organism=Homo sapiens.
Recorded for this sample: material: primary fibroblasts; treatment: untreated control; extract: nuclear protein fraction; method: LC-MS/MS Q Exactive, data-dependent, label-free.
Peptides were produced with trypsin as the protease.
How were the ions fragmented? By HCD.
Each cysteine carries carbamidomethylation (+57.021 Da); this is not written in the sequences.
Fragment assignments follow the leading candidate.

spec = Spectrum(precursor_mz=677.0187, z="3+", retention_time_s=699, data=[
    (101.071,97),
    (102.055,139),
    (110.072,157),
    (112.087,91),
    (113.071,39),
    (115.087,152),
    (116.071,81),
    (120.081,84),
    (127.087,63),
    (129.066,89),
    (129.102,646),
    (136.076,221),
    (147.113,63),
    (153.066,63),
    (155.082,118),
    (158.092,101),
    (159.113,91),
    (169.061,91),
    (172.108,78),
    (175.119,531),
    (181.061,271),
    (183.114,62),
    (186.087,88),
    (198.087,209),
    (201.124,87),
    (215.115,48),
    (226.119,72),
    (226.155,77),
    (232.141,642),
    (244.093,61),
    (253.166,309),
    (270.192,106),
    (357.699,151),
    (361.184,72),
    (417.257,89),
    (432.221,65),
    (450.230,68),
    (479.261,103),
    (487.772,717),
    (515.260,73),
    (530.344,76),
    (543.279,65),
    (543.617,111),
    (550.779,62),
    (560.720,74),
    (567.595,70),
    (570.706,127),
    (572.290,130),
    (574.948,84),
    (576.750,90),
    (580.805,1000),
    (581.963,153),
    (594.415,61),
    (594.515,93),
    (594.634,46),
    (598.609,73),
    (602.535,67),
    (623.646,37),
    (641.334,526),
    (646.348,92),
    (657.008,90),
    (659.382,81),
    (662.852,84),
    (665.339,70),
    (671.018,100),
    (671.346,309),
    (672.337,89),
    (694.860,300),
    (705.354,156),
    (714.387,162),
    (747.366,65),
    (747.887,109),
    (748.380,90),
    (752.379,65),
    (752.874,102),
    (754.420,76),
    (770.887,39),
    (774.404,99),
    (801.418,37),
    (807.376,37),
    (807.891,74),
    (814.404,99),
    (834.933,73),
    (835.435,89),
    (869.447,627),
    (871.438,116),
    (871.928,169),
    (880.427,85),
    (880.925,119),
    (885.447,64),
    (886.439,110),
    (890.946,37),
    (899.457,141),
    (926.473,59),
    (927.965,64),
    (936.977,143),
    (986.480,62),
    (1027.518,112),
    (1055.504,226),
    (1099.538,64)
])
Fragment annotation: 175.119 (y1+ +R) | 232.141 (y2+ +G) | 361.184 (y3+ +E) | 705.354 (y6+ +SEK) | 487.772 (y8++ +LR) | 580.805 (y10++ +GE) | 694.860 (y12++ +LD) | 752.379 (y13++ +D) | 880.427 (y15++ +QQ) | 270.192 (b2+ +LR) | 641.334 (b5+ +QQD) | 754.420 (b6+ +L) | 869.447 (b7+ +D) | 926.473 (b8+ +G) | 1055.504 (b9+ +E) | 662.852 (b11++ +LR) | 770.887 (b13++ +SE) | 834.933 (b14++ +K) | 899.457 (b15++ +E) | 927.965 (b16++ +G) | 158.092 (y1-NH3+) | 215.115 (y2-NH3+) | 479.261 (y8-NH3++) | 572.290 (y10-NH3++) | 807.891 (y14-NH3++) | 871.928 (y15-NH3++) | 253.166 (b2-NH3+) | 127.087 (b2-NH3++) | 890.946 (b15-NH3++) | 1027.518 (a9+) | 671.018 (parent-H2O+++) | 671.346 (parent-NH3+++) | 244.093 (QD internal) | 101.071 (imm(Q)) | 102.055 (imm(E)) | 112.087 (imm(R-NH3)) | 752.874 (y13++ isotope) | 835.435 (b14++ isotope) | 880.925 (y15++ isotope)
Likeliest peptide: LRQQDLDGELRSEKEGR, near certain, 99%
PTMs: none
Mass error: -0.3 ppm
Cleavages seen: 12 of 16
Observed mass: 2028.034 Da
Order not fixed by the main ion series: L1-R2, L10-R11, S12-E13